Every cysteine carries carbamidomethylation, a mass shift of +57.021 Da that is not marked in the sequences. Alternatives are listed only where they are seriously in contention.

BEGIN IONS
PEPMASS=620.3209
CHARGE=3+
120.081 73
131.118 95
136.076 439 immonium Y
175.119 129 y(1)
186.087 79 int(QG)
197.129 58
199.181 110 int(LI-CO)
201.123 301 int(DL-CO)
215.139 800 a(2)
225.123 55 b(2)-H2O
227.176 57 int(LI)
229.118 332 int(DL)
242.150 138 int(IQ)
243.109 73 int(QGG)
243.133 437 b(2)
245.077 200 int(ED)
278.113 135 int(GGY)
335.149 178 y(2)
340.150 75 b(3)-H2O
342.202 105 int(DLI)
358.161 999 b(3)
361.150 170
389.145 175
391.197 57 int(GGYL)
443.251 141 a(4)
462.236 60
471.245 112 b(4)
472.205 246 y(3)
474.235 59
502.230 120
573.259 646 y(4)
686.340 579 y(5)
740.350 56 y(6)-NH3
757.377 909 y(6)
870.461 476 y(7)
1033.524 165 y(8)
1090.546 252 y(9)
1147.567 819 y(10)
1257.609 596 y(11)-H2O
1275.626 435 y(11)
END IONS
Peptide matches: {"LEDLIQGGYLALTHCR": "high"}
PTMs: only the fixed ones
Molecular formula: C81H131N23O25S
Theoretical neutral mass: 1857.9407 Da
Error: +0.1 ppm
Matched intensity: 93%
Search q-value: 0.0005
Stretches of unproven order: L1-E2

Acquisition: Organisms in this study: Spodoptera frugiperda and Trichoplusia ni. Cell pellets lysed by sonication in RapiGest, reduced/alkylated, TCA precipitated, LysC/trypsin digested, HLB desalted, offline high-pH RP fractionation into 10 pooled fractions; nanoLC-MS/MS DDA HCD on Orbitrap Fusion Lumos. Digestion was done with trypsin. Note that fragments of known charge are reported as if singly charged.